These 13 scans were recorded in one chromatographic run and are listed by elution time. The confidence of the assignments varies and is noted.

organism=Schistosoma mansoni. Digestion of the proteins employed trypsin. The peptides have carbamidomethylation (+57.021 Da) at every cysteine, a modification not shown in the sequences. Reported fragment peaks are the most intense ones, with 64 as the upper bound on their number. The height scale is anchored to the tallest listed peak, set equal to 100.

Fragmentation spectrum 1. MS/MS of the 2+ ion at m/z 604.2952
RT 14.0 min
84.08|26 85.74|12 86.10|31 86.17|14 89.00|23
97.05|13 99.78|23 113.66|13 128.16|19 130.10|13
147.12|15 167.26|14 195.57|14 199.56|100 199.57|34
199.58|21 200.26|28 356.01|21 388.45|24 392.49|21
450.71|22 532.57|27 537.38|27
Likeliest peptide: not identified

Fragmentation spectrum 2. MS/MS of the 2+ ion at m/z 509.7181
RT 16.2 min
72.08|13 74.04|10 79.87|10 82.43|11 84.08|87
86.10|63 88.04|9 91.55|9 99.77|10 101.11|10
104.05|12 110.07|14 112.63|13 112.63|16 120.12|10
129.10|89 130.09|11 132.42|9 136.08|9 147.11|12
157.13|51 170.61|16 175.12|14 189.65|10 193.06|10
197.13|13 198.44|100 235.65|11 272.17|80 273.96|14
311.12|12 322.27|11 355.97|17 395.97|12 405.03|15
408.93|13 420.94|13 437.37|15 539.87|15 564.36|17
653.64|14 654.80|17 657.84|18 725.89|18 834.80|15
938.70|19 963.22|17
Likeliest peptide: no reliable match

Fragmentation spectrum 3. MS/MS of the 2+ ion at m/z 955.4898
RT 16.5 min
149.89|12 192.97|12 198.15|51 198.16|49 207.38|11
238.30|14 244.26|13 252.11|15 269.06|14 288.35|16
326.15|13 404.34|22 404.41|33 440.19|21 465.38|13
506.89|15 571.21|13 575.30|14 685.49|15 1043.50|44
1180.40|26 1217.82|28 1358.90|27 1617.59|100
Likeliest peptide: TSHNIVSKPNKENNAEK
Confidence in the match: low, 60%
What each peak is: 1043.50 y9 | 326.15 b3 | 440.19 b4

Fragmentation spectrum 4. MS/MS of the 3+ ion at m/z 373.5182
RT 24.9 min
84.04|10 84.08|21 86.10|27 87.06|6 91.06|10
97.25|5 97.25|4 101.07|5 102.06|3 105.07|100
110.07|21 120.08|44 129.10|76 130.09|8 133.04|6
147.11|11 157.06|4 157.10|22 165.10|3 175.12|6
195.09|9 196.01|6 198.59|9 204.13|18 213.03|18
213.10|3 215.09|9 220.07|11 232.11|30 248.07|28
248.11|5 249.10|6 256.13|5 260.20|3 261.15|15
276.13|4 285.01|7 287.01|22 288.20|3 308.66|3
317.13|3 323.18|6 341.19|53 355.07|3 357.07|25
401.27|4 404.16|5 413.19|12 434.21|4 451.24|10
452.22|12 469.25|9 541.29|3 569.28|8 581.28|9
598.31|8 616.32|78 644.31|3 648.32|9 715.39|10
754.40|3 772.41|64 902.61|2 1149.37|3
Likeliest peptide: unknown

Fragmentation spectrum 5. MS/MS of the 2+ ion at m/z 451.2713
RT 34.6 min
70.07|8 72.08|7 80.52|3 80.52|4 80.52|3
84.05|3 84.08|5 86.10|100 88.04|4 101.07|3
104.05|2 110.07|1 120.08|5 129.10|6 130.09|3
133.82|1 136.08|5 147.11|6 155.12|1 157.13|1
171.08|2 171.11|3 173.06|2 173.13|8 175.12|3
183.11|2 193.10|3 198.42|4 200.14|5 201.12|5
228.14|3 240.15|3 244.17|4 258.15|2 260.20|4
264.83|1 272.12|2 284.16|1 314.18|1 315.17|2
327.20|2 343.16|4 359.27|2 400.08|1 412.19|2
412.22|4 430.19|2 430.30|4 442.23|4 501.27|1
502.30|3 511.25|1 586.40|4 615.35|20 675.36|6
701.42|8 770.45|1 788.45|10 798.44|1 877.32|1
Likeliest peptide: LSKSEPIK
Confidence in the match: low, 40%
What each peak is: 147.11 y1 | 260.20 y2 | 701.42 y6 | 788.45 y7 | 201.12 b2 | 129.10 y1-H2O | 130.09 y1-NH3 | 183.11 b2-H2O | 173.13 a2 | 442.23 int(KSEP) | 70.07 imm P | 84.05 imm E-H2O | 84.08 imm K-NH3 | 86.10 imm L/I

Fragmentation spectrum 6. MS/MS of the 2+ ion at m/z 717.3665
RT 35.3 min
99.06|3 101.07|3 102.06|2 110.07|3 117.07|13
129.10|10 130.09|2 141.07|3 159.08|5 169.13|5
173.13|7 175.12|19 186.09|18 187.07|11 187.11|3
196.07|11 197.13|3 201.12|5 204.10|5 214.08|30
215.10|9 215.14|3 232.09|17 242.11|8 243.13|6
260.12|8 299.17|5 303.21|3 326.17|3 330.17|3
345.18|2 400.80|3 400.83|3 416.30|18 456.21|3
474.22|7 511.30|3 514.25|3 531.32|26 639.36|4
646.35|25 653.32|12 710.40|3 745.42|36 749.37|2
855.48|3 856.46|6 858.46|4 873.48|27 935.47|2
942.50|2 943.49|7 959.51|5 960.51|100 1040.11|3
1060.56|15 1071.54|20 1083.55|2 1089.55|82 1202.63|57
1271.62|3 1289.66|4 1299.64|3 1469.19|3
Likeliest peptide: no reliable match

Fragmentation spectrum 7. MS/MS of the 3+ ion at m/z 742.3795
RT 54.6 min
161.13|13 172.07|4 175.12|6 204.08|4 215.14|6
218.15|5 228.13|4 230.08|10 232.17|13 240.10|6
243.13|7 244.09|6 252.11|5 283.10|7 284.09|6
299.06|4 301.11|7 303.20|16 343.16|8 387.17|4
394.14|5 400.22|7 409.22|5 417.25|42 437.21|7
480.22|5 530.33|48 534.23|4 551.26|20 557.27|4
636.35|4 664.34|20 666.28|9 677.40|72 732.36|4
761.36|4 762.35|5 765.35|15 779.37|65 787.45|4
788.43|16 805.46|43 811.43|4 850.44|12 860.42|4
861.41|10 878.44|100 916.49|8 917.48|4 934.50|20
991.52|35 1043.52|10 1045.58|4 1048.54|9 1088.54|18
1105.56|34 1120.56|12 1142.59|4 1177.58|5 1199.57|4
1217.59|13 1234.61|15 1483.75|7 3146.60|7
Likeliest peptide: ENLVNLQSEVNSELRSHTR
Confidence in the match: low, 45%
What each peak is: 175.12 y1 | 664.34 y11++ | 991.52 y17++ | 1048.54 y18++ | 244.09 b2 | 811.43 b7

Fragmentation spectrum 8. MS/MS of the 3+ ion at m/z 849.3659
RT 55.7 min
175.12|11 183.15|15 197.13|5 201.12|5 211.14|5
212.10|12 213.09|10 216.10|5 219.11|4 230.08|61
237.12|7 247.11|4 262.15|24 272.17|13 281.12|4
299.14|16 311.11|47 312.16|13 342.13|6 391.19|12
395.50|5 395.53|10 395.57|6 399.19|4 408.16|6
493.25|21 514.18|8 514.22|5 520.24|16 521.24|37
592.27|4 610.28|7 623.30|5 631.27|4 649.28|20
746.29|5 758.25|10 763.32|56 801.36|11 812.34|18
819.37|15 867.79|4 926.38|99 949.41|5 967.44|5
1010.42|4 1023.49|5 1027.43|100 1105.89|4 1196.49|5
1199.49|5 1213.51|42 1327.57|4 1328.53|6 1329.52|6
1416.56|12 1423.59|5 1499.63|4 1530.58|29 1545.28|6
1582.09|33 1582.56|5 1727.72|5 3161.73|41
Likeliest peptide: none found

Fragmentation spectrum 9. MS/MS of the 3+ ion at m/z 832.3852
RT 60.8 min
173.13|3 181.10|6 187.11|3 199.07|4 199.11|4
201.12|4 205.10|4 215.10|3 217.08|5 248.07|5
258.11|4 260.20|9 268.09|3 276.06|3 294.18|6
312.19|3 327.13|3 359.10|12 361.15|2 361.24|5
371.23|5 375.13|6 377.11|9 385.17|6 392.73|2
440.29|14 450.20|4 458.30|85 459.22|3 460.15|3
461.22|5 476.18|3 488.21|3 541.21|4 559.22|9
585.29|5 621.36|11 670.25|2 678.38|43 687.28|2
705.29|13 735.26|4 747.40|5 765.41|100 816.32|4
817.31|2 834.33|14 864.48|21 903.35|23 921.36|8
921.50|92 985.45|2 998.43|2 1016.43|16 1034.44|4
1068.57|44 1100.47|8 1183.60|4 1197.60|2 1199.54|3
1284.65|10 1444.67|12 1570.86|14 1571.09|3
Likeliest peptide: no confident match

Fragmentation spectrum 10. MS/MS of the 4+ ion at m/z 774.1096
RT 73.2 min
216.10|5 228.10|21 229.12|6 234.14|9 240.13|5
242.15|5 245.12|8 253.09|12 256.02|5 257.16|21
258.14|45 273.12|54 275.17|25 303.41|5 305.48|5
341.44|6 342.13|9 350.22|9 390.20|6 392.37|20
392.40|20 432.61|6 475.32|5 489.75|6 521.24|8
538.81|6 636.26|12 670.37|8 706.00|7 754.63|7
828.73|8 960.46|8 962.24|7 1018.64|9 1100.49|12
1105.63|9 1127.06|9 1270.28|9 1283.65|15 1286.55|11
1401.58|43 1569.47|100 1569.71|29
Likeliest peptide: QSTPFTHRLSLTDLESSEDQHYMDQK
Confidence in the match: low, 60%
What each peak is: 275.17 y2 | 390.20 y3 | 521.24 y4 | 216.10 b2 | 257.16 y2-H2O | 258.14 y2-NH3

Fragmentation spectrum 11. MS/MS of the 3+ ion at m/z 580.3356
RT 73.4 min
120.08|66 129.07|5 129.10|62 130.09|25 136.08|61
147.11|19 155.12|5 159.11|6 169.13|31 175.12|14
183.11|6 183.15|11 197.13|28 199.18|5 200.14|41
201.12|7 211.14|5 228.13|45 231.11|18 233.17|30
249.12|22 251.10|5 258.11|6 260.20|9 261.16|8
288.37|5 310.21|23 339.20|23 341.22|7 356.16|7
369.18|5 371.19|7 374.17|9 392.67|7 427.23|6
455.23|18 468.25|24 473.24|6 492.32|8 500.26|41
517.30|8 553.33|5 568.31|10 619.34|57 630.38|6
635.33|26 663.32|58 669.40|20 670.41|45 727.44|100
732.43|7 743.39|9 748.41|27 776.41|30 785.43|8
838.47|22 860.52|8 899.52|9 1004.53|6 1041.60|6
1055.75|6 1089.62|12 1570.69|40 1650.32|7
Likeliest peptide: NLLNQRNEQIKQLK
Confidence in the match: moderate, 75%
What each peak is: 147.11 y1 | 260.20 y2 | 228.13 b2 | 341.22 b3 | 427.23 b7++ | 129.10 y1-H2O | 130.09 y1-NH3 | 200.14 a2
Likely co-fragmented peptide: SRQQYIINILSAAKIPFEVK (4+), giving 500.26 b4 | 619.34 y5 | 663.32 b5 | 732.43 y6 | 776.41 b6 | 860.52 y7

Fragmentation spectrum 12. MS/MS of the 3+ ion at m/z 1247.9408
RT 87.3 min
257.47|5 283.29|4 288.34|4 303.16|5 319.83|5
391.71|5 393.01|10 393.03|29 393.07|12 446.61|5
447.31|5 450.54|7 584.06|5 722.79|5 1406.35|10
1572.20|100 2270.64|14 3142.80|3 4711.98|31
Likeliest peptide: no peptide assigned

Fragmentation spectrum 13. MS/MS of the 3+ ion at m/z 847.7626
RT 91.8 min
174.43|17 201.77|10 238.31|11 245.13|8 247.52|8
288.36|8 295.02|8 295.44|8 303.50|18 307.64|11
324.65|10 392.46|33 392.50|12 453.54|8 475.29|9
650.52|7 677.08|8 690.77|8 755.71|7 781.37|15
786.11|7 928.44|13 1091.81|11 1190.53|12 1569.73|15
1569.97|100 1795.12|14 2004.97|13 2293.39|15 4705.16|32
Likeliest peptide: LPNDSLVEYEILNLFPFSSESK
Confidence in the match: low, 60%
What each peak is: 781.37 y7 | 928.44 y8